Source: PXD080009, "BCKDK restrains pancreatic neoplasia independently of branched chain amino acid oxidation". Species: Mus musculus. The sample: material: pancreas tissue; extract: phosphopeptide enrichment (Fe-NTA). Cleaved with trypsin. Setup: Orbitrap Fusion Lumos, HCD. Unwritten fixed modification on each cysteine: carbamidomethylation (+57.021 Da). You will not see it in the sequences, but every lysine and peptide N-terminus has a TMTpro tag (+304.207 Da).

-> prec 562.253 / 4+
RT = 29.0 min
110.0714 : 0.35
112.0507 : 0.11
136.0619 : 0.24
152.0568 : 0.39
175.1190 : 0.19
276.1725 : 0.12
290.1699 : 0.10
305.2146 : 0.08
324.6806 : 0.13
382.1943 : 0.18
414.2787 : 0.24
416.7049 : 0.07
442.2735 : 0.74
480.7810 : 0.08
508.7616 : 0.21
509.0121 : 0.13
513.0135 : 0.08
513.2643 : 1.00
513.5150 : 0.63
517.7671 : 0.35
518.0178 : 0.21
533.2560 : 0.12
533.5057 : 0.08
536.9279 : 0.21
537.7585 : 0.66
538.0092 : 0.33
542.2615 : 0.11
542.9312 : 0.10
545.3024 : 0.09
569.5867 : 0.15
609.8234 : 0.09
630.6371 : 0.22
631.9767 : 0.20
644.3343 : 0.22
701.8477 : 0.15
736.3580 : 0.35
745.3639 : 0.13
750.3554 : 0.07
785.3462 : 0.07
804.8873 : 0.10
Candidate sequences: {"HHS(+79.97)DS(+79.97)EEEKSHR": "99%"}
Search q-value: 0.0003; Protein match: Zinc finger CCCH domain-containing protein 4 (Zc3h4, Q6ZPZ3); Location: 90-101; Species: Mus musculus
Peak assignments: imm. H (110.0714) | y1 (175.1190) | b2^2 (290.1699) | tag ion (305.2146) | b3-H3PO4^2 (324.6806) | b4-H3PO4^2 (382.1943) | a1 (414.2787) | b1 (442.2735) | y5^2 (480.7810) | precursor-H3PO4^4 (537.7585) | precursor-H3PO4^4 iso1 (538.0092) | y6^2 (545.3024) | y7^2 (609.8234) | y8-H3PO4^2 (644.3343) | y9-H3PO4^2 (701.8477) | y10-H3PO4^2 (785.3462)